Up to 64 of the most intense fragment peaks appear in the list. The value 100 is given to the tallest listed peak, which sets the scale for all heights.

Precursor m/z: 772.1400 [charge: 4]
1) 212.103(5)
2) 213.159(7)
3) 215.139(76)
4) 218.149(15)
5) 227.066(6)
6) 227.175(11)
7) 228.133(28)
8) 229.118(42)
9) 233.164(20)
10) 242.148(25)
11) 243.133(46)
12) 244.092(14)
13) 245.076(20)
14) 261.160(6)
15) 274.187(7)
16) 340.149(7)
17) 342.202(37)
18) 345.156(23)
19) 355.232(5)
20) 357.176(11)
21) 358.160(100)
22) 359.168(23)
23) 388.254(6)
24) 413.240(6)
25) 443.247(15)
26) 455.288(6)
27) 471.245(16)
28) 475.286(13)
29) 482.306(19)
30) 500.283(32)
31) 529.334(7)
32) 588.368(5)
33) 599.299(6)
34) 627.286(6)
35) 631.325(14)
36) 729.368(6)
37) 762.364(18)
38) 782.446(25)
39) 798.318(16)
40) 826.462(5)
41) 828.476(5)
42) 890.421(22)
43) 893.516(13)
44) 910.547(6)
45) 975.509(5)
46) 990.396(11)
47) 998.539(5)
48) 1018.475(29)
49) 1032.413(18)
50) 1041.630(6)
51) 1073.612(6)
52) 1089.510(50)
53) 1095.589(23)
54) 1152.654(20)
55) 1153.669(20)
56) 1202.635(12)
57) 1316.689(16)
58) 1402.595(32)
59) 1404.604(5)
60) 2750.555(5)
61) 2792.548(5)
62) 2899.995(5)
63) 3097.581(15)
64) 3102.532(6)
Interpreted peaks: a2 = 215.139, y2 = 218.149, int GLA = 242.148, b2 = 243.133, b3-H2O = 340.149, int DLL = 342.202, int LLQ = 355.232, int LQD = 357.176, b3 = 358.160, y4 = 388.254, a4 = 443.247, b4 = 471.245, y5 = 475.286, y6 = 588.368, y8 = 782.446, y9-NH3 = 893.516, y9 = 910.547, y10 = 1073.612, y11 = 1202.635, y12 = 1316.689
Potential peptides:
1. LEDLLQDAQDEKEQLNEYKGHLSGLAK picked at isotope +1, tentative, 40%
2. LEDLLQ(+0.98)DAQDEKEQLNEYKGHLSGLAK, doubtful, 15%
3. LEDLLQDAQ(+0.98)DEKEQLNEYKGHLSGLAK, doubtful, 15%
4. LEDLLQDAQDEKEQ(+0.98)LNEYKGHLSGLAK, doubtful, 10%
Protein's organism: Homo sapiens | Precursor neutral mass: 3084.531 Da (M+1 peak)

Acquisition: Sample from Homo sapiens. Sample details: material: eutopic endometrial stromal cells; method: SILAC spike-in standard, Q Exactive LC-MS/MS. Proteins were subjected to digestion with trypsin. Fragmentation was done with HCD.